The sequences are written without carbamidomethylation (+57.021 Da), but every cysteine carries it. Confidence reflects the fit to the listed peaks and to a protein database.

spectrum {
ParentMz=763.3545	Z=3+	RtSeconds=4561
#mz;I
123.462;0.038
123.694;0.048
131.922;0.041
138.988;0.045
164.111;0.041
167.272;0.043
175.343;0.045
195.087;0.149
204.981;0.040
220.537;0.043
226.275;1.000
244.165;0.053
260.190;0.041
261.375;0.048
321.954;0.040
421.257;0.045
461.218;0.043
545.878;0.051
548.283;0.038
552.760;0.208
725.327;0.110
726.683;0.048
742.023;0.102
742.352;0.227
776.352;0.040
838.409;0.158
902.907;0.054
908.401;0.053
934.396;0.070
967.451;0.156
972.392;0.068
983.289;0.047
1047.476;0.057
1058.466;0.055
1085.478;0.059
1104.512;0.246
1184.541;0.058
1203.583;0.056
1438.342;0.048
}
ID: HGLICM(ox)EDLVHEIYTCGPK
Confidence: secure
Chemical formula: C98H154N26O31S3
Theoretical neutral mass: 2287.0435 Da
Precursor error: -0.8 ppm
Share of listed intensity explained: 49%
Source protein: 60S ribosomal protein L7 (CHLRE_12g537800v5, A0A2K3D598)
Position in protein: 173-191
Measured neutral mass: 2287.042 Da
Residues the ladder does not order: H1-G2, C5-D8, Y14-T15, C16-G17, P18-K19
What each peak is: 244.165 (y2), 461.218 (y4), 725.327 (y6), 838.409 (y7), 967.451 (y8), 1104.512 (y9), 552.760 (y9 2+), 1203.583 (y10), 934.396 (y15 2+), 1047.476 (y17 2+), 195.087 (b2), 421.257 (b4), 972.392 (b8), 1085.478 (b9), 1184.541 (b10), 742.023 (parent-CH4SO 3+), 742.352 (parent-CH4SO 3+ isotope)

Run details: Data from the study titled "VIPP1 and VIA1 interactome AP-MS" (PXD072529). The study's record names Synechocystis sp. PCC 6803 and Chlamydomonas reinhardtii. enzyme=trypsin. How were the ions fragmented? By HCD.